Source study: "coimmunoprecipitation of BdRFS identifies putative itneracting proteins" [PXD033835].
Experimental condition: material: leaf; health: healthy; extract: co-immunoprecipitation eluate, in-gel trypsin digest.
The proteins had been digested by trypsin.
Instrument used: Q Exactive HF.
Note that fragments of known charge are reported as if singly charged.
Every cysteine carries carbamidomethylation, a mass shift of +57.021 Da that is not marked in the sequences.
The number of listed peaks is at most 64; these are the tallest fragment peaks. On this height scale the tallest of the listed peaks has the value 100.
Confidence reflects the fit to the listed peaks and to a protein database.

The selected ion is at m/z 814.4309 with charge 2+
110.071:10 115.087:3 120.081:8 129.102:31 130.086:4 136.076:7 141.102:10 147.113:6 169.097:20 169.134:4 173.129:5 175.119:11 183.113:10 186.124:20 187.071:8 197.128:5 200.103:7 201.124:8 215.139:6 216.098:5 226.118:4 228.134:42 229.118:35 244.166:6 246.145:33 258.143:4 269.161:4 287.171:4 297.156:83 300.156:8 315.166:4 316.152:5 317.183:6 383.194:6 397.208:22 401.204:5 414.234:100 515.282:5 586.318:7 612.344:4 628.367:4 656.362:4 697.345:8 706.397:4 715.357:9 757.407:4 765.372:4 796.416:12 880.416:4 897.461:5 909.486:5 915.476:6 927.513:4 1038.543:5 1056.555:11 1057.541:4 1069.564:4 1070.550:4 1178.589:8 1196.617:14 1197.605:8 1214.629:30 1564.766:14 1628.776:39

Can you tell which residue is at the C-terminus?
Residue: valine (V).

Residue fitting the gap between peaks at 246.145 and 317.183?
Peak-to-peak difference 71.038; matches alanine (A), residue mass 71.037.

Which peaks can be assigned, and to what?
y2 +QV	246.145
y3 +A	317.183
y4 +P	414.234
y5 +T	515.282
b2 +EG	187.071
b3 +I	300.156
b4 +T	401.204
b6 +GK	586.318
b7 +E	715.357
b9 +VL	927.513
b10 +E	1056.555
b12 +GT	1214.629
y2-H2O	228.134
y2-NH3	229.118
y4-NH3	397.208
b4-H2O	383.194
b7-H2O	697.345
b8-H2O	796.416
b10-H2O	1038.543
b12-H2O	1196.617
b12-NH3	1197.605
internal PA-CO	141.102
internal PA	169.097
internal GK	186.124
internal IT-H2O	197.128
internal AQ	200.103
internal IT	215.139
internal KE	258.143
internal TGK-H2O	269.161
internal TGK	287.171
internal PAQ	297.156
internal GKE	315.166

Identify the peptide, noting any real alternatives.
EGITGKEVLEGTPAQV (prob. 0.99)

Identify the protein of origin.
NAD(P)-binding domain-containing protein (LOC100826457, I1HZ33), residues 578 to 593.

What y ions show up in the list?
y2, y3, y4 and y5.

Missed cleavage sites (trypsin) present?
1 missed: after K6.

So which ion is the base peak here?
The identity of the m/z 414.234 peak is y4: the last 4 residues (PAQV), charge 1+.